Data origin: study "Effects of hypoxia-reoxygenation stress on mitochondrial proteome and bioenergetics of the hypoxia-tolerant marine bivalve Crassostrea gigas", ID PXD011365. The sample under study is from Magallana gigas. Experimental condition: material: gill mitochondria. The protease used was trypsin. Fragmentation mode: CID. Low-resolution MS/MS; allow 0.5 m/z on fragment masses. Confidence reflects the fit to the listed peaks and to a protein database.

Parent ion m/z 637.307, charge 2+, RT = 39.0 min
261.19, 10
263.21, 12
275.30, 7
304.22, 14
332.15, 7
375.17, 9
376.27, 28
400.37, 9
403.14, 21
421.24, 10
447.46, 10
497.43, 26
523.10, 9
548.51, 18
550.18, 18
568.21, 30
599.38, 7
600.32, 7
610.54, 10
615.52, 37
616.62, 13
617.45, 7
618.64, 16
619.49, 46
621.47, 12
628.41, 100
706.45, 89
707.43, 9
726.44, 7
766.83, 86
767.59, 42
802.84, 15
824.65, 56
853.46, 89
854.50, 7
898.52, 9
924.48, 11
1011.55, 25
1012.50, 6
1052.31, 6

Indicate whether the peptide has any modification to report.
No, none.

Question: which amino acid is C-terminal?
Residue: lysine (K).

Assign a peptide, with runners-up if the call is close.
FDSAFASTATAGK (99%)

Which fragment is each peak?
263.21 b2
275.30 y3
332.15 b3-18
376.27 y4
403.14 b4-18
421.24 b4
447.46 y5
497.43 y11-18(2+)
548.51 y6
550.18 b5-18
568.21 b5
628.41 p-18(2+)
706.45 y8
707.43 y8+i
726.44 b7
853.46 y9
854.50 y9+i
898.52 b9
924.48 y10
1011.55 y11
1012.50 y11+i

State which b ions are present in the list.
b2, b4, b5, b7 and b9.